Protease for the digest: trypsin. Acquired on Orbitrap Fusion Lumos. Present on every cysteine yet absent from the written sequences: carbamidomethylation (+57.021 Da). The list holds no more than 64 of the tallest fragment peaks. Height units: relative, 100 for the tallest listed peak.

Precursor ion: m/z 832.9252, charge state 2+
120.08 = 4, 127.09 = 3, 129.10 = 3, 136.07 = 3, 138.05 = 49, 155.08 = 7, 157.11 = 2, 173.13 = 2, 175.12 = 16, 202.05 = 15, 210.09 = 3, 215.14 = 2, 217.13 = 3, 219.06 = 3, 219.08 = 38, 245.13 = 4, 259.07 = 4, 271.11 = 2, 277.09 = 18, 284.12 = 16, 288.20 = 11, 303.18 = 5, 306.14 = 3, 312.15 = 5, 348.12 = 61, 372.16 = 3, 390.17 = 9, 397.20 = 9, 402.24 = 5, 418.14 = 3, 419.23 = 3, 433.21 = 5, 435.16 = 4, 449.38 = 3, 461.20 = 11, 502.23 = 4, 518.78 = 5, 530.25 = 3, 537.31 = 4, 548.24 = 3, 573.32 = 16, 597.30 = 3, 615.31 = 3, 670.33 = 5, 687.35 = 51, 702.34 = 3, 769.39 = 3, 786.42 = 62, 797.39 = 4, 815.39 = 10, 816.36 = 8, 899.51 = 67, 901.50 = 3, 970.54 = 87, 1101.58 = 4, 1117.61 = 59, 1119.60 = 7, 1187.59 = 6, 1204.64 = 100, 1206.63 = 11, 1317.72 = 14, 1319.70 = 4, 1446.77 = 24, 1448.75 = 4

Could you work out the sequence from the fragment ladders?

Given a precursor m/z of 832.9252 and a charge of 2+, the neutral mass equals 1663.836 Da.

y ladder, starting at 19.018 for water plus a proton, read from the C-terminus:
y1 175.12: +156.10 = R
y2 288.20: +113.08 = L/I
y3 402.24: +114.04 = N
y5 573.32: +171.08 = a gap, perhaps G + N
y6 687.35: +114.03 = N
y7 786.42: +99.07 = V
y8 899.51: +113.09 = L/I
y9 970.54: +71.03 = A
y10 1117.61: +147.07 = F
y11 1204.64: +87.03 = S
y12 1317.72: +113.08 = L/I
y13 1446.77: +129.05 = E
Beyond the last y ion, up to the whole peptide (MH+): 218.07 = a gap, perhaps A + M(+15.99), or M + S

b ions read from the N-terminal end; the starting point is a proton (1.007):
b2 219.08: +218.07 = a gap, perhaps A + M(+15.99), or M + S
b3 348.12: +129.04 = E
b4 461.20: +113.08 = L/I
b5 548.24: +87.04 = S

Putting the steps together: (218.07 Da)ELSFALVN(171.08 Da)NLR. This is not a full sequence. Any L could be I.

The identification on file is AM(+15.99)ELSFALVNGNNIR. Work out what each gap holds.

- AM(+15.99): calculated 218.073, observed 218.07
- GN: calculated 171.064, observed 171.08
Calculated mass 1663.835 Da; observed 1663.836 Da.

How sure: secure
Peak identities:
  120.08 F immonium
  155.08 b2-CH4SO
  157.11 y1-H2O
  175.12 y1
  219.08 b2
  259.07 internal M(+15.99)E-H2O
  277.09 internal M(+15.99)E
  284.12 b3-CH4SO
  288.20 y2
  306.14 internal SFA
  348.12 b3
  372.16 internal M(+15.99)EL-H2O
  390.17 internal M(+15.99)EL
  397.20 b4-CH4SO
  402.24 y3
  419.23 internal LSFA
  433.21 a4
  461.20 b4
  548.24 b5
  573.32 y5
  670.33 y6-NH3
  687.35 y6
  702.34 b7-CH4SO
  769.39 y7-NH3
  786.42 y7
  899.51 y8
  970.54 y9
  1117.61 y10
  1204.64 y11
  1317.72 y12
  1446.77 y13